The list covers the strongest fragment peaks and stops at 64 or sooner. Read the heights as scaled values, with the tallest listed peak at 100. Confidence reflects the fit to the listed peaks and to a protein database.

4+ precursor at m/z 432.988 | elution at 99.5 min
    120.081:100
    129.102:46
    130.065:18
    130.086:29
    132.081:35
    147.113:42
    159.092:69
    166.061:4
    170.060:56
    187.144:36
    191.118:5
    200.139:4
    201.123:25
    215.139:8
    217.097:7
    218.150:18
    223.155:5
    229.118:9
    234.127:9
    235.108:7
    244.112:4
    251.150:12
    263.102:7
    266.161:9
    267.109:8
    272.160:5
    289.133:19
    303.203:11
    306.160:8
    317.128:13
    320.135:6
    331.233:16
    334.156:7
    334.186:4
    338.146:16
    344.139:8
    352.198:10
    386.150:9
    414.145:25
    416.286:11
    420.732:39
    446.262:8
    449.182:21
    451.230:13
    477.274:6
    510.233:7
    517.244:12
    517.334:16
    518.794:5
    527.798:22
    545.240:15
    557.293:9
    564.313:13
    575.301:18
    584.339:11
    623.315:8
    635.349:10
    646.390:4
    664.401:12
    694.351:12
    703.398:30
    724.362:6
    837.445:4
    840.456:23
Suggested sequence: WFDLLTLHKEDLAK, probability 0.99
Mods: none
Elemental formula: C82H125N19O22
Order not fixed by the main ion series: W1-F2
Annotated peaks: immonium F at 120.081, immonium W at 159.092, y1-H2O at 129.102, y1 at 147.113, y7++ at 420.732, internal-LT-CO at 187.144, y6 at 703.398, y1-NH3 at 130.086, y2-NH3 at 201.123, y7 at 840.456, y9++ at 527.798, b3 at 449.182, y5 at 575.301, y2 at 218.150, y3 at 331.233, internal-LH at 251.150, y10++ at 584.339, internal-TLH at 352.198, y5-H2O at 557.293, internal-DL at 229.118, internal-HK at 266.161, a2 at 306.160, y4 at 446.262, internal-LT at 215.139, internal-FD at 263.102, b2 at 334.156, internal-HKED at 510.233, internal-FD-CO at 235.108, y8++ at 477.274, y9-H2O++ at 518.794, internal-LH-CO at 223.155, internal-TLH-H2O at 334.186, y2-H2O at 200.139
Probable second peptide in the scan: EHALLAFTLGVK, charge 3, m/z 433.59; its peaks: b2 at 267.109, y3 at 303.203, b3 at 338.146, y4 at 416.286, b4 at 451.230, y5 at 517.334, b5 at 564.313, b6 at 635.349, y6 at 664.401

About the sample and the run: Sample from Dicentrarchus labrax. Protease for the digest: trypsin. The mass spectrometer used for acquisition was Q Exactive.